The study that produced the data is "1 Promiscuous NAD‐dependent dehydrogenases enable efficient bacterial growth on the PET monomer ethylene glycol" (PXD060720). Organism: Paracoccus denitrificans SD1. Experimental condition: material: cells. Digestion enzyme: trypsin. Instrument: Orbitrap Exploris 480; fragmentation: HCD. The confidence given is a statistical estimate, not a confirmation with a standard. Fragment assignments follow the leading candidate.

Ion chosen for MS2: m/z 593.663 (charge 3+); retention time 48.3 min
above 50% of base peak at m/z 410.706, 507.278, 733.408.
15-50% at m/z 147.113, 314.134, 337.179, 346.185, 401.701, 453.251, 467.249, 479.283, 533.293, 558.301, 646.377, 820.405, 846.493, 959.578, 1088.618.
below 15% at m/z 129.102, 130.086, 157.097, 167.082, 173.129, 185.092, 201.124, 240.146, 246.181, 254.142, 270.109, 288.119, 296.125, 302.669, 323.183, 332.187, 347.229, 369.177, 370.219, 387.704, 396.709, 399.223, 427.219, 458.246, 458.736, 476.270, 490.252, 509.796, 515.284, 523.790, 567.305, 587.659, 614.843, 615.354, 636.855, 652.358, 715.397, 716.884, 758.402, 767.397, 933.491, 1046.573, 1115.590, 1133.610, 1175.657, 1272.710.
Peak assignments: 147.113 (y1 +K), 246.181 (y2 +V), 347.229 (y3 +T), 476.270 (y4 +E), 533.293 (y5 +G), 646.377 (y6 +I), 733.408 (y7 +S), 846.493 (y8 +L), 959.578 (y9 +I), 1088.618 (y10 +E), 1175.657 (y11 +S), 1272.710 (y12 +P), 636.855 (y12^2), 370.219 (b3 +RVN), 507.278 (b4 +H), 254.142 (b4^2), 302.669 (b5^2 +P), 346.185 (b6^2 +S), 820.405 (b7 +E), 410.706 (b7^2), 933.491 (b8 +I), 467.249 (b8^2), 1046.573 (b9 +L), 523.790 (b9^2), 1133.610 (b10 +S), 567.305 (b10^2), 652.358 (b12^2 +IG), 716.884 (b13^2 +E), 767.397 (b14^2 +T), 129.102 (y1-H2O), 130.086 (y1-NH3), 515.284 (y5-H2O), 715.397 (y7-H2O), 490.252 (b4-NH3), 337.179 (b6-H2O^2), 401.701 (b7-H2O^2), 458.246 (b8-H2O^2), 458.736 (b8-NH3^2), 1115.590 (b10-H2O), 558.301 (b10-H2O^2), 614.843 (b11-H2O^2), 758.402 (b14-H2O^2), 479.283 (a4), 587.659 (precursor-H2O^3), 157.097 (internal PS-CO), 167.082 (internal PS-H2O), 173.129 (internal LS-CO), 185.092 (internal PS), 201.124 (internal LS), 270.109 (internal GET-H2O), 288.119 (internal GET), 296.125 (internal PSE-H2O), 314.134 (internal PSE), 427.219 (internal PSEI)
Best hit: RVNHPSEILSIGETVK, 99%
PTMs: none
Calculated mass: 1777.9686 Da
Intensity explained: 92%
Bonds covered: 13 of 15
Protein's organism: Paracoccus denitrificans
Neutral mass: 1777.967 Da